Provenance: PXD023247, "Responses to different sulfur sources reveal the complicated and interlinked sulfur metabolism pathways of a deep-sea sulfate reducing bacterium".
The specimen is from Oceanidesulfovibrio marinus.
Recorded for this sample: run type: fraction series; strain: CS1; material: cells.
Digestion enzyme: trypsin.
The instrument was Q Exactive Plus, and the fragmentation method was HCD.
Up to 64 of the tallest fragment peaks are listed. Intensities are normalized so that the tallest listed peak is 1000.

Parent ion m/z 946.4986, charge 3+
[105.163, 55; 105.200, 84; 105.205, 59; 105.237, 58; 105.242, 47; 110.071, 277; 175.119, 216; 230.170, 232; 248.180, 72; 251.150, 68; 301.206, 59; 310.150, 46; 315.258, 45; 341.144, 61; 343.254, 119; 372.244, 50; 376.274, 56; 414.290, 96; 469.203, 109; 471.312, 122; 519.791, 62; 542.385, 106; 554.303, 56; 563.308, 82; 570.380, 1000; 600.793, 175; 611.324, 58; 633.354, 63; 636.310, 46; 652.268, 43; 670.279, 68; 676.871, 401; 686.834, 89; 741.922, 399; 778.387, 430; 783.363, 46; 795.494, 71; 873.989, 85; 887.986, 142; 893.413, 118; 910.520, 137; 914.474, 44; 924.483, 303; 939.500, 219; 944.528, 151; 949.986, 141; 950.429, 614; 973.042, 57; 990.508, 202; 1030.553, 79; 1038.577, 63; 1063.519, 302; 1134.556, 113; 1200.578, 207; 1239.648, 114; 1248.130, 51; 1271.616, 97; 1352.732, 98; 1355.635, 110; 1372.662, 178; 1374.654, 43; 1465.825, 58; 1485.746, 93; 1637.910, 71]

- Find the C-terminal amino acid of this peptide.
  Arginine, R.

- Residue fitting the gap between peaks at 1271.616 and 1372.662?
  Subtraction gives 101.046, which matches the residue mass of threonine (T) (101.048).

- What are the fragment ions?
  110.071 imm(H)
175.119 y1
230.170 tag ion
251.150 internal-HL
310.150 internal-TAH
315.258 a1
341.144 internal-PQD
343.254 b1
414.290 b2
469.203 internal-PQDQ
471.312 b3
542.385 a4
570.380 b4
600.793 y12++
636.310 y13++
670.279 internal-PQDQSN
686.834 y14++
778.387 y8
795.494 b6
887.986 b15++
893.413 y9
910.520 b7
944.528 b16++
950.429 y10
973.042 b17++
1030.553 b18++
1038.577 b8
1063.519 y11
1134.556 y22++
1200.578 y12
1239.648 b10
1271.616 y13
1352.732 b11
1355.635 y14-NH3
1372.662 y14
1465.825 b12
1485.746 y15
1637.910 b14

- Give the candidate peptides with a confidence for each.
  [+229.1629]-LAGVPQDQSNIITAHLGN[+0.9840]GSSMAAVR
Match probability: 0.99

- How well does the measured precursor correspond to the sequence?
  The expected m/z is 946.4974, making the error +1.2 ppm.

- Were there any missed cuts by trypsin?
  No.

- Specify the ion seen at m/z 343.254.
  m/z 343.254 is labelled b1, which refers to the first residue (L), charge 1+.